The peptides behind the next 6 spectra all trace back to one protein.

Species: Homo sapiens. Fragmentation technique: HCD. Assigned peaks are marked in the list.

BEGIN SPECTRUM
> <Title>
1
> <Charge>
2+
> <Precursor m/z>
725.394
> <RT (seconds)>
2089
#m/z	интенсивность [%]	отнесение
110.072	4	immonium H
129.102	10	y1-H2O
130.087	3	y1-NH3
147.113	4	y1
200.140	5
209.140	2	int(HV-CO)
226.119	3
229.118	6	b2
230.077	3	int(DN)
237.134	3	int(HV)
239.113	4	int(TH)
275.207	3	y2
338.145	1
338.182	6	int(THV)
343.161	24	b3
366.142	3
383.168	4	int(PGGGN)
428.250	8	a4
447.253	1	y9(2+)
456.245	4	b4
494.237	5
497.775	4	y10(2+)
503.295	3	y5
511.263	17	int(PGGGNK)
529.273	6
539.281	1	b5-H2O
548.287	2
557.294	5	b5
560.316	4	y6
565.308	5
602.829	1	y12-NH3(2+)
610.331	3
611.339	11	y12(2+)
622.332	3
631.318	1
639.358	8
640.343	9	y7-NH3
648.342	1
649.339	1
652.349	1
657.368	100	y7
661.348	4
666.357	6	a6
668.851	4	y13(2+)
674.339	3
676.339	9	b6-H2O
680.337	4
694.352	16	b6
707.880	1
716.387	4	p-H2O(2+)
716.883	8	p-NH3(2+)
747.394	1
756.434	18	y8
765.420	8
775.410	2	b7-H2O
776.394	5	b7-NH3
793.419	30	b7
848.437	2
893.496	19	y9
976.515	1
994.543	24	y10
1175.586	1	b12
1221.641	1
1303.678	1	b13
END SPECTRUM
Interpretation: LDNITHVPGGGNKK
Match confidence: 0.99

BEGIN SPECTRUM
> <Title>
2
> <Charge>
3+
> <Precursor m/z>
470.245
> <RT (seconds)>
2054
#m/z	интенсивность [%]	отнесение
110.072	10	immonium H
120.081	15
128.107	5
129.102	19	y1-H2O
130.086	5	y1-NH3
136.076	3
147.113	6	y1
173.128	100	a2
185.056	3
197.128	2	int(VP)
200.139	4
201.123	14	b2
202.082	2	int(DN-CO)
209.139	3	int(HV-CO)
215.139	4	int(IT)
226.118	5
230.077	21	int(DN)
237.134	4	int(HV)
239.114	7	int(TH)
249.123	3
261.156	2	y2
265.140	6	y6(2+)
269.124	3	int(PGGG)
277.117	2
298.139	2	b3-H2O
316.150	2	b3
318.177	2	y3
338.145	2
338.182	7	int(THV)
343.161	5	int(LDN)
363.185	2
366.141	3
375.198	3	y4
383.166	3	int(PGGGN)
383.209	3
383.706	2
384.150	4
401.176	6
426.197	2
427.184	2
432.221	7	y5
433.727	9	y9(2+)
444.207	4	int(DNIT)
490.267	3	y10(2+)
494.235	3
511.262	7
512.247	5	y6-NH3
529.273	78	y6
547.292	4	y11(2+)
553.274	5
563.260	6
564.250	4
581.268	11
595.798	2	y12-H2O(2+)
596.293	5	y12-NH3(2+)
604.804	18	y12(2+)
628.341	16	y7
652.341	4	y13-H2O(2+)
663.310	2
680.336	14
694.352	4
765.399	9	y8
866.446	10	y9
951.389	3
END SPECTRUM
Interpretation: SLDNITHVPGGGNK
Match confidence: 0.99

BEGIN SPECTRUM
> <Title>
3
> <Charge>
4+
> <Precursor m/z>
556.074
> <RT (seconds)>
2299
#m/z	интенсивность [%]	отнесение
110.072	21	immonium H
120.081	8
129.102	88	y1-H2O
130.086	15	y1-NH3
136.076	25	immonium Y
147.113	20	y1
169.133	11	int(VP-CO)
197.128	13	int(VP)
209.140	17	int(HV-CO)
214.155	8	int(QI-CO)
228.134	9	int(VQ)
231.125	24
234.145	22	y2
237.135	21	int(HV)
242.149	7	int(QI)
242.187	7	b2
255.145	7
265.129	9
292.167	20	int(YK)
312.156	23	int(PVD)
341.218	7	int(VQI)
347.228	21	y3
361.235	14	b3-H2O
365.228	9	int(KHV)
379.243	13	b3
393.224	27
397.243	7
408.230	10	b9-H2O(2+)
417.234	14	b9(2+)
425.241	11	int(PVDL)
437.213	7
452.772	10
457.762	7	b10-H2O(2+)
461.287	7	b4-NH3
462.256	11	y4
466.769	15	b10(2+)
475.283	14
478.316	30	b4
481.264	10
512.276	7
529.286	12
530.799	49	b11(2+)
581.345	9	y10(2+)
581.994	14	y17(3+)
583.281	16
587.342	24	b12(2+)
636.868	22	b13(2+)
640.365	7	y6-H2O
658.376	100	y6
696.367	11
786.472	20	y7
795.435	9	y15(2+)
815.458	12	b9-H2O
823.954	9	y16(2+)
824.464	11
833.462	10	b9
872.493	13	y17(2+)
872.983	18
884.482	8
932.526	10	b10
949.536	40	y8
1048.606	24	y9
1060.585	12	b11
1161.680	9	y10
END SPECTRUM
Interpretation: IKHVPGGGSVQIVYKPVDLSK
Match confidence: 0.99

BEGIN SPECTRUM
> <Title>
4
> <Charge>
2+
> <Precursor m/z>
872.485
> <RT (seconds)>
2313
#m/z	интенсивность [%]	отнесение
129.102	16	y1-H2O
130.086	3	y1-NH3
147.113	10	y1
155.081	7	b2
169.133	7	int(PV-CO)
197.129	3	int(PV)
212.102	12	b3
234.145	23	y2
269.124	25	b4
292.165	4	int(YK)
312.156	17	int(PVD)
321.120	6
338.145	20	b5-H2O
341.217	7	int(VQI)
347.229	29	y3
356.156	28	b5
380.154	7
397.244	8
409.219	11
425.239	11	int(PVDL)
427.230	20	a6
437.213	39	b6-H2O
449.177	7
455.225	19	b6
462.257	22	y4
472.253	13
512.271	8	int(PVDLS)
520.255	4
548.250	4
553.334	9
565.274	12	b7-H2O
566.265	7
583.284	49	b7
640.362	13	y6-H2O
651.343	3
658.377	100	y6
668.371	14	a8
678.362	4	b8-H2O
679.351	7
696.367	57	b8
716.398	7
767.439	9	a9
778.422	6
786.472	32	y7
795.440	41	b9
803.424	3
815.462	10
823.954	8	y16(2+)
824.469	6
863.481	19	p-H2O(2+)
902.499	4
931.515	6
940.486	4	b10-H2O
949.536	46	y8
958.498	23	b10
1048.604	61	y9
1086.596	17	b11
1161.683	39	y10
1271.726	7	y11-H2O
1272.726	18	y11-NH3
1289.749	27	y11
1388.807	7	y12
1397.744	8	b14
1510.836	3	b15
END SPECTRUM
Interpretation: PGGGSVQIVYKPVDLSK
Match confidence: 0.99

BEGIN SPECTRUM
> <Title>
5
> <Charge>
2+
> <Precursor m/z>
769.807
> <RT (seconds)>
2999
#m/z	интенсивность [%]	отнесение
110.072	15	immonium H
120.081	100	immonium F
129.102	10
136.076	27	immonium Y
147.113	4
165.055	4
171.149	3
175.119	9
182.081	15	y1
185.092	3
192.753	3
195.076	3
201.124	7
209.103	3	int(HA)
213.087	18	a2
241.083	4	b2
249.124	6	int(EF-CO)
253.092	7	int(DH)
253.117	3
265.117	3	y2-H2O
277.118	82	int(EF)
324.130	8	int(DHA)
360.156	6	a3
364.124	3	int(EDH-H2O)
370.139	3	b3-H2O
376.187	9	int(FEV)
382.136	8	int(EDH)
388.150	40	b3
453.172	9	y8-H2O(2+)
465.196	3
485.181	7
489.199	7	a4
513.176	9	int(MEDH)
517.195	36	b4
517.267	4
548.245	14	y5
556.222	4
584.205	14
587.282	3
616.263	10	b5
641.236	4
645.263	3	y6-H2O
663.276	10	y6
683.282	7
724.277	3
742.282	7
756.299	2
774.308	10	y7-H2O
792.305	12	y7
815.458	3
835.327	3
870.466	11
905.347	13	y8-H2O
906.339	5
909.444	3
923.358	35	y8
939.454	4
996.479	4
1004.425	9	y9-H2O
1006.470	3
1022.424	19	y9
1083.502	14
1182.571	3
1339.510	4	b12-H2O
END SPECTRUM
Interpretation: [-17.0265]-QEFEVMEDHAGTY
Match confidence: 0.99

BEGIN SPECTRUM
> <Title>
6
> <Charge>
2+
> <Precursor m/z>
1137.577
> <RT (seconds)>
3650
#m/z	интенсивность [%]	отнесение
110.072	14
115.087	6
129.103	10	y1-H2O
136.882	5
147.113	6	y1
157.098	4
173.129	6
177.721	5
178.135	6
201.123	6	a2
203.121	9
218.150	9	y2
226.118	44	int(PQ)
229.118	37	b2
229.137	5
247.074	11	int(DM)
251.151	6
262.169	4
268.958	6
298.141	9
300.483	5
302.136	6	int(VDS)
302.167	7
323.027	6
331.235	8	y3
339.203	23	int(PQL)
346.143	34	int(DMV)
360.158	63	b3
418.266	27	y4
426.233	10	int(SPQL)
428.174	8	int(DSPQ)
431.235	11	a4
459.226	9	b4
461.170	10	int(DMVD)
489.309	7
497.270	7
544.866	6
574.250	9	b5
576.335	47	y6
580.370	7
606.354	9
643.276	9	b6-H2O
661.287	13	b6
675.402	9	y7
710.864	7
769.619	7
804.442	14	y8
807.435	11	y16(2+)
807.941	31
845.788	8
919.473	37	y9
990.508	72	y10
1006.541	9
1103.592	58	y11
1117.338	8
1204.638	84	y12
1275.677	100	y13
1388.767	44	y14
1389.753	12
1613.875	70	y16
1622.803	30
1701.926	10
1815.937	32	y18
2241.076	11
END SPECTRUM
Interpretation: IDMVDSPQLATLADEVSASLAK
Match confidence: 0.99

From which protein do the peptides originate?
Microtubule-associated protein tau (MAPT, P10636).

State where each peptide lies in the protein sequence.
QEFEVMEDHAGTY (6-18), IKHVPGGGSVQIVYKPVDLSK (614-634), PGGGSVQIVYKPVDLSK (618-634), SLDNITHVPGGGNK (673-686), LDNITHVPGGGNKK (674-687), IDMVDSPQLATLADEVSASLAK (734-755).

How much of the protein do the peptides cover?
Coverage = 71/758 residues = 9%.